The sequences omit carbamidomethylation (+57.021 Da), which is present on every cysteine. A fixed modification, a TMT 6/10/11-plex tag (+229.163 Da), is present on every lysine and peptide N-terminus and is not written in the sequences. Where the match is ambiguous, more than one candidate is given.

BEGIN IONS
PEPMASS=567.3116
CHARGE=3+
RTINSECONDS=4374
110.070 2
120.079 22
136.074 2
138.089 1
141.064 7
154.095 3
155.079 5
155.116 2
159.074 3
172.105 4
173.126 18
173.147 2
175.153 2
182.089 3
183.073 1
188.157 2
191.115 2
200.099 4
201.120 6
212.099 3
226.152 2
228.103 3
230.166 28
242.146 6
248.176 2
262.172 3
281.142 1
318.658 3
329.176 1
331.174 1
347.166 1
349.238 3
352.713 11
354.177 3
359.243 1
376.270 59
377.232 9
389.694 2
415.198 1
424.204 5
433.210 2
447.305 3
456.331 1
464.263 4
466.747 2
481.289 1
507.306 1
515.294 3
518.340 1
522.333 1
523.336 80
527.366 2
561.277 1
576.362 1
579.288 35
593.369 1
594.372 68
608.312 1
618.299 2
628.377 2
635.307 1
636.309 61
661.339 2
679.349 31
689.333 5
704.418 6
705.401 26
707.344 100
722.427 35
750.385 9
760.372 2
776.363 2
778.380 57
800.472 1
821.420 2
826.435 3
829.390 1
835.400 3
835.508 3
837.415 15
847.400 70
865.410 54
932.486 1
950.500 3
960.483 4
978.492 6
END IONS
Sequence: FSDGAASIQAFK [almost certain]
Theoretical neutral mass: 1698.9347 Da; Precursor error: -12.7 ppm; Bond coverage: 11 of 11; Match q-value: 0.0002; Source protein: Serine/threonine-protein kinase SIK3 (Sik3, Q6P4S6); Residues: 673-684
Ions assigned: 120.079 -> imm F, 141.064 -> int. AS-H2O, 159.074 -> int. AS, 172.105 -> int. QA-CO, 173.126 -> int. SI-CO, 200.099 -> int. QA, 201.120 -> int. SI, 230.166 -> intact tag, 242.146 -> int. IQ, 262.172 -> y2 2+, 329.176 -> int. SIQ, 347.166 -> int. QAF, 349.238 -> a1, 359.243 -> y1-NH3, 376.270 -> y1, 377.232 -> b1, 464.263 -> b2, 523.336 -> y2, 561.277 -> b3-H2O, 576.362 -> y3-H2O, 579.288 -> b3, 594.372 -> y3, 608.312 -> a4, 618.299 -> b4-H2O, 636.309 -> b4, 679.349 -> a5, 689.333 -> b5-H2O, 704.418 -> y4-H2O, 705.401 -> y4-NH3, 707.344 -> b5, 722.427 -> y4, 750.385 -> a6, 760.372 -> b6-H2O, 778.380 -> b6, 835.508 -> y5, 837.415 -> a7, 847.400 -> b7-H2O, 865.410 -> b7, 950.500 -> a8, 960.483 -> b8-H2O, 978.492 -> b8

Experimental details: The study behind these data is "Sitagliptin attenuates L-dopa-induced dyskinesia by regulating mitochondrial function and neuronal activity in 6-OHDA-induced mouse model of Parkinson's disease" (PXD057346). The origin of the sample is Mus musculus. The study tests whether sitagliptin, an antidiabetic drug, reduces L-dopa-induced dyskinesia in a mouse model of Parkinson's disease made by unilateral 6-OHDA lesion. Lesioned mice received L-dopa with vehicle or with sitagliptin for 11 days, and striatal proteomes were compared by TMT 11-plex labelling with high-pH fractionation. The sample: run type: fraction series; material: striatum; mixed conditions: vehicle + L-dopa and sitagliptin + L-dopa; fraction: fraction 11. enzyme=trypsin. Peptides were fragmented with HCD and the spectra were recorded on Orbitrap Exploris 240.